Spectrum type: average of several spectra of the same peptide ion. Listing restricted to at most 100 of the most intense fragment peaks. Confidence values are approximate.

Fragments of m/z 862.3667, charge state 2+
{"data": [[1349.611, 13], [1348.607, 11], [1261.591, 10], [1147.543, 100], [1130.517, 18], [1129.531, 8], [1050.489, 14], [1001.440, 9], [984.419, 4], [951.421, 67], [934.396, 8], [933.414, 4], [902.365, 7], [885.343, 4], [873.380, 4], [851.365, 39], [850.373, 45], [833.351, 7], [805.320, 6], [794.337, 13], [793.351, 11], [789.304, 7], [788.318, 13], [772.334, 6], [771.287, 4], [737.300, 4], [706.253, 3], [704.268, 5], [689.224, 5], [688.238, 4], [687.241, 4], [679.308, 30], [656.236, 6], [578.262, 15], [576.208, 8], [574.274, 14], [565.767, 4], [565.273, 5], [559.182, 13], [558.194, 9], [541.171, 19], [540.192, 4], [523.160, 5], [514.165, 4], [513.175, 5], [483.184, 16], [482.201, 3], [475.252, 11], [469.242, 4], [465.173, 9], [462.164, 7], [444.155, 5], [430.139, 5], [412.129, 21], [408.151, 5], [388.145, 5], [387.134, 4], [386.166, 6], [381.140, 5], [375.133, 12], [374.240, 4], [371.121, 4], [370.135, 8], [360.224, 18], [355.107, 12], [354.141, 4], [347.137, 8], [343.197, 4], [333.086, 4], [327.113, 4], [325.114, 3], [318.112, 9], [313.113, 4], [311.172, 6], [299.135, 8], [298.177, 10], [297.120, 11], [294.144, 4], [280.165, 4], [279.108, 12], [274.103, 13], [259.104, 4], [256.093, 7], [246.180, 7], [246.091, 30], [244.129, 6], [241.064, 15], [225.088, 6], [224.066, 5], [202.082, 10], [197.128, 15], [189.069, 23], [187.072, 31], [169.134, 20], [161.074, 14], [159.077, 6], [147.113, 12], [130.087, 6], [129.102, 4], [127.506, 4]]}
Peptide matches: {"MGESN[+0.9840]PVTGNTC[+57.0215]DNVK": "55%", "MGESNPVTGN[+0.9840]TC[+57.0215]DNVK": "30%"}
The fragments leave the site open.
Explained peaks (top candidate):
y1: 147.113
y2: 246.180
y3: 360.224
y4: 475.252
y7: 850.373
b2: 189.069
b3: 318.112
y1-H2O: 129.102
y1-NH3: 130.087
y3-NH3: 343.197
y7-NH3: 833.351
b4-H2O: 387.134
a2: 161.074
y7 isotope: 851.365

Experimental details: In terms of species, the sample is from Escherichia coli. Fragmentation was carried out by HCD.